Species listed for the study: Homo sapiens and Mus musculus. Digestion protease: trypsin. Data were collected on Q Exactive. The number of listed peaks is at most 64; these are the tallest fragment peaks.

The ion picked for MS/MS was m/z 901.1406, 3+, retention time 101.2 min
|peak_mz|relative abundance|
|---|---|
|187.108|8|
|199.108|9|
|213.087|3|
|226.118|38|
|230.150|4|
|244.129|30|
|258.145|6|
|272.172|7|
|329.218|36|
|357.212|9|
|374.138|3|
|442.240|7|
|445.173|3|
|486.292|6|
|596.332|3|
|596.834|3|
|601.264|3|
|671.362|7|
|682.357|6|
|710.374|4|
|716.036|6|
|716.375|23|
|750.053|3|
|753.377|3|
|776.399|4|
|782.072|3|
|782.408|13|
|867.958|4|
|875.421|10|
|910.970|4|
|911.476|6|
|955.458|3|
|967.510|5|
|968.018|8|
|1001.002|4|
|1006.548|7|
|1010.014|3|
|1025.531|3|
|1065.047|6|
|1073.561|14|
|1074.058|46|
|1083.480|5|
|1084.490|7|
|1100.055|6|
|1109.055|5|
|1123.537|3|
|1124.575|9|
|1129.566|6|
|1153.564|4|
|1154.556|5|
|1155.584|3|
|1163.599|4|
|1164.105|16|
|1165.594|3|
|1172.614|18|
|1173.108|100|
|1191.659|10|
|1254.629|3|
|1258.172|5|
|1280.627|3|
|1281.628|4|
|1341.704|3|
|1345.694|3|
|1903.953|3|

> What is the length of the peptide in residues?
25 residues long.

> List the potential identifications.
- VSGLPTPDLSWQ(deam)LDGKPVRPDSAHK: 0.90

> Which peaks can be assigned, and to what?
y4 (442.240), y9 (1006.548), y11 (1191.659), y11^2 (596.332), y15^2 (867.958), y16^2 (911.476), y17^2 (968.018), y18^2 (1025.531), y19^2 (1074.058), y20^2 (1124.575), y21^2 (1173.108), y23^2 (1258.172), b2 (187.108), b3 (244.129), b4 (357.212), b10 (967.510), y19-H2O^2 (1065.047), y21-H2O^2 (1164.105), b3-H2O (226.118), b22-NH3^2 (1165.594), a4 (329.218), internal-PT (199.108), internal-PD (213.087), internal-SGL (258.145), y11^2 isotope (596.834)

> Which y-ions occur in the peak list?
y4, y9, y11, y15, y16, y17, y18, y19, y20, y21 and y23.

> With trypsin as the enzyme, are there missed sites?
There are none.

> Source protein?
Palladin (PALLD, Q8WX93, Homo sapiens), residues 1158 to 1182.